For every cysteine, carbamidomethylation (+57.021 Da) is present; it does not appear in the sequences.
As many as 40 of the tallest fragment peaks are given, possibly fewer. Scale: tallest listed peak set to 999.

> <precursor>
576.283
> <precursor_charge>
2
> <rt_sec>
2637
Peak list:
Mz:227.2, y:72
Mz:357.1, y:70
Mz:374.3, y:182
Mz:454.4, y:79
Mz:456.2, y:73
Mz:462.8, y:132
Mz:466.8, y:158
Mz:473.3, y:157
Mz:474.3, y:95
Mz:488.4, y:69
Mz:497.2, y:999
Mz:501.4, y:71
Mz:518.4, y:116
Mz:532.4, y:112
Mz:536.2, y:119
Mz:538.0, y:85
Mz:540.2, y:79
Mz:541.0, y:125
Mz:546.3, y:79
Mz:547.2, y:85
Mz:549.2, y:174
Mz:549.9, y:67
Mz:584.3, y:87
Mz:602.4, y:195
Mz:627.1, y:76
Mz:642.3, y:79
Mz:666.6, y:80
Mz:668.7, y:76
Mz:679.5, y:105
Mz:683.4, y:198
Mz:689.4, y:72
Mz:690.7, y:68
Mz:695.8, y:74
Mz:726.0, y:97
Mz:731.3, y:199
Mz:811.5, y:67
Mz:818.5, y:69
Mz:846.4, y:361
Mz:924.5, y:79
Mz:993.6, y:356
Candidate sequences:
1. SAFS(+27.99)EEVNIK [0.90]
Mods: formylation on S4 | Formula: C50H78N12O19 | Calculated monoisotopic mass: 1150.5506 Da | Intensity explained: 46%
Explained peaks:
| m/z | ion |
|---|---|
| 374.3 | y3 |
| 473.3 | y4 |
| 497.2 | y8^2+ |
| 584.3 | y5-18 |
| 602.4 | y5 |
| 731.3 | y6 |
| 846.4 | y7 |
| 993.6 | y8 |

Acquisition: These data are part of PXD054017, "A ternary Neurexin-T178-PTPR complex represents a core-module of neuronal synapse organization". The study covers Mus musculus and Rattus norvegicus. The digesting enzyme was trypsin. Fragmentation type: CID. Fragments were measured at unit resolution, so match them within 0.5 m/z.